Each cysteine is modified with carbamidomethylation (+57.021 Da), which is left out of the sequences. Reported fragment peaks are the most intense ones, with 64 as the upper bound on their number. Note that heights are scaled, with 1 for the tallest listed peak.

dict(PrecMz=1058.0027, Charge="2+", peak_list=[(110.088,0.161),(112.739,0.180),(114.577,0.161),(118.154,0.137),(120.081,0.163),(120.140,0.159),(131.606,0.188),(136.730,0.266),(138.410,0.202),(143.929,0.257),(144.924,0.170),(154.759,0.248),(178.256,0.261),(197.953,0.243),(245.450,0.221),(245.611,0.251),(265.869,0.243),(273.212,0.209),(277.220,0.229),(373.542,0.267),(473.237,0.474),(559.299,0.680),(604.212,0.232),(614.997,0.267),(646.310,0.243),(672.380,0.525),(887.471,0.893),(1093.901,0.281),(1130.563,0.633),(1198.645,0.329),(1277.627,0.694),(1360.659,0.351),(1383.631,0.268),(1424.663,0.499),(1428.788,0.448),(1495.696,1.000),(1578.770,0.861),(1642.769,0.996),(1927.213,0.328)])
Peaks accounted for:
* 1495.70 = y12
* 1642.77 = y13
* 887.47 = y7
* 1578.77 = y13-CH4SO
* 1277.63 = y10
* 559.30 = y4
* 1130.56 = y9
* 672.38 = y5
* 1424.66 = y11
* 473.24 = b5
* 1360.66 = y11-CH4SO
* 120.08 = imm F
Top candidate: ATSNVFAM[Oxidation]FDQSQIQEFK[Label:13C(6)15N(2)]
Estimated confidence: 90%
PTMs: oxidation on M8 and a heavy SILAC label on K18
Cleavages seen: 8 of 17
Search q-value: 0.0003

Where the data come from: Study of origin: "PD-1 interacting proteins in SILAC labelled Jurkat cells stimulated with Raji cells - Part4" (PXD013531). Organism of origin: Homo sapiens. Conditions of this sample: strain: Jurkat T cells with heavy-labelled Raji B cells; material: PD-1-OST affinity-purified complexes from cell lysate; extract: Strep-Tactin affinity purification. The protease used was trypsin. Data acquired on Orbitrap Fusion Lumos. Fragment peaks have been charge-reduced to 1+ wherever their charge could be determined.